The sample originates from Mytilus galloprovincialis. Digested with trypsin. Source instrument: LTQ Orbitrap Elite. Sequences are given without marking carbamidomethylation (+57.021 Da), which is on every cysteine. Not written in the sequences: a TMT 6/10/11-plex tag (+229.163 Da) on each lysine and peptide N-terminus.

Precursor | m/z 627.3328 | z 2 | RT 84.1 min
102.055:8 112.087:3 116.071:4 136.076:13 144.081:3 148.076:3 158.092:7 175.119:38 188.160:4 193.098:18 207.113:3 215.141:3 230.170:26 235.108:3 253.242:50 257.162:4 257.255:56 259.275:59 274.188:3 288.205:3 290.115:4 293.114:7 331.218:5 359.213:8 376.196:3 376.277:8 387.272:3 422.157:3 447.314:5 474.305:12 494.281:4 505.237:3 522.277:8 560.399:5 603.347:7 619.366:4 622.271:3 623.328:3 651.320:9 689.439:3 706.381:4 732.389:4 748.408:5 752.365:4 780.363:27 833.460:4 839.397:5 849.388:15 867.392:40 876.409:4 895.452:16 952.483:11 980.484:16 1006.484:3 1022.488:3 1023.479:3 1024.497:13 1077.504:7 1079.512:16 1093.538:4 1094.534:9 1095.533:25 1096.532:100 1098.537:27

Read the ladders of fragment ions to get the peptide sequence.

Precursor at m/z 627.3328 and 2+, hence neutral mass 1252.651 Da.

y ladder as read from the C-terminus, with water plus a proton (19.018) as the base:
y1 175.119: +156.101 = R
y2 274.188: +99.069 = V
y3 387.272: +113.084 = L/I
y4 474.305: +87.033 = S
y5 603.347: +129.042 = E
y6 732.389: +129.042 = E
y7 895.452: +163.063 = Y
Step from the last y ion to MH+: 358.21 = E with the terminal +229.16

We read the b series from the N-terminus, starting from a proton (1.007):
b1 359.213: +358.206 = E with the terminal +229.16
b2 522.277: +163.064 = Y
b3 651.320: +129.043 = E
b4 780.363: +129.043 = E
b5 867.392: +87.029 = S
b6 980.484: +113.092 = L/I
Subtracting water and the last b ion from MH+: 255.16 = possibly R + V (order not shown)

EYEESLVR is the matched peptide, and its calculated mass is 1252.650 Da. The masses do not tell L from I, so that choice is not read from the ladders.

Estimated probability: 0.99
Fragment annotation:
867.39 b5
175.12 y1
780.36 b4
230.17 intact tag
895.45 y7
980.48 b6
849.39 b5-H2O
136.08 immonium Y
474.31 y4
952.48 a6
651.32 b3
359.21 b1
102.06 immonium E
522.28 b2
158.09 y1-NH3
603.35 y5
839.40 a5
331.22 a1
257.16 y2-NH3
732.39 y6
752.37 a4
494.28 a2
387.27 y3
623.33 a3
422.16 int YEE
274.19 y2
112.09 immonium R-NH3